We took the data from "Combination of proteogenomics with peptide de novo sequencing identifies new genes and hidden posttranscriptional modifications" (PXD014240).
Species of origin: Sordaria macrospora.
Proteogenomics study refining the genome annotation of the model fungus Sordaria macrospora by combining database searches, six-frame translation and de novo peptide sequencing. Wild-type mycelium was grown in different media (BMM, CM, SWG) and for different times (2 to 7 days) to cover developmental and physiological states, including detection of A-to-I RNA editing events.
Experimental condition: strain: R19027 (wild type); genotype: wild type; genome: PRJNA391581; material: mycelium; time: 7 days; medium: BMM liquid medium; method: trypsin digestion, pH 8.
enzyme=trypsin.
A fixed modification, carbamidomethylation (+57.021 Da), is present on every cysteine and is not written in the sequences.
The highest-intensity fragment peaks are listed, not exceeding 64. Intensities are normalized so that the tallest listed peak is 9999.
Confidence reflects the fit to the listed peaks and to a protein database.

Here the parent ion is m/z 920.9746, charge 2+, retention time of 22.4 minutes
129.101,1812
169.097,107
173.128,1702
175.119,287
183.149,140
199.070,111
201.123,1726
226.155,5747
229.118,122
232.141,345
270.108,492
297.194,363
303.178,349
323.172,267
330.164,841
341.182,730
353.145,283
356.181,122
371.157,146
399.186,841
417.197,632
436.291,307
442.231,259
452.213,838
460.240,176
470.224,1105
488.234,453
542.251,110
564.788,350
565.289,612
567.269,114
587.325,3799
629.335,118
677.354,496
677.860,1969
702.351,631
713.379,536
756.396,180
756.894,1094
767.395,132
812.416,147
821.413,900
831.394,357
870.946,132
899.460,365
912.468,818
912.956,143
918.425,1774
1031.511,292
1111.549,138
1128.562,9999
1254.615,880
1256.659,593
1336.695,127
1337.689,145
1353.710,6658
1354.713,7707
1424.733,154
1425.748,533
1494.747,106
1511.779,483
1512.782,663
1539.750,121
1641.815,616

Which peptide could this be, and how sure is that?
TVESAPKPISEDGQVAGR - 0.99

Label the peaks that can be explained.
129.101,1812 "n/a"
169.097,107 "int AP"
173.128,1702 "a2"
175.119,287 "y1"
183.149,140 "n/a"
199.070,111 "n/a"
201.123,1726 "b2"
226.155,5747 "int PK"
229.118,122 "int VE"
232.141,345 "y2"
270.108,492 "n/a"
297.194,363 "int APK"
303.178,349 "y3"
323.172,267 "n/a"
330.164,841 "b3"
341.182,730 "n/a"
353.145,283 "n/a"
356.181,122 "n/a"
371.157,146 "n/a"
399.186,841 "b4-H2O"
417.197,632 "b4"
436.291,307 "int PKPI"
442.231,259 "n/a"
452.213,838 "n/a"
460.240,176 "a5"
470.224,1105 "b5-H2O"
488.234,453 "b5"
542.251,110 "n/a"
564.788,350 "y11^2+"
565.289,612 "n/a"
567.269,114 "n/a"
587.325,3799 "y6"
629.335,118 "n/a"
677.354,496 "y13^2+"
677.860,1969 "n/a"
702.351,631 "y7"
713.379,536 "b7"
756.396,180 "y15^2+"
756.894,1094 "n/a"
767.395,132 "n/a"
812.416,147 "n/a"
821.413,900 "n/a"
831.394,357 "y8"
870.946,132 "n/a"
899.460,365 "n/a"
912.468,818 "n/a"
912.956,143 "n/a"
918.425,1774 "y9"
1031.511,292 "y10"
1111.549,138 "n/a"
1128.562,9999 "y11"
1254.615,880 "b12"
1256.659,593 "y12"
1336.695,127 "y13-NH3"
1337.689,145 "y13-NH3 iso1"
1353.710,6658 "y13"
1354.713,7707 "y13 iso1"
1424.733,154 "n/a"
1425.748,533 "n/a"
1494.747,106 "y15-NH3"
1511.779,483 "y15"
1512.782,663 "y15 iso1"
1539.750,121 "n/a"
1641.815,616 "n/a"

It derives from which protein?
O-methyltransferase C-terminal domain-containing protein (SMACR_04306, A0A8S8ZY49), residues 350 to 367.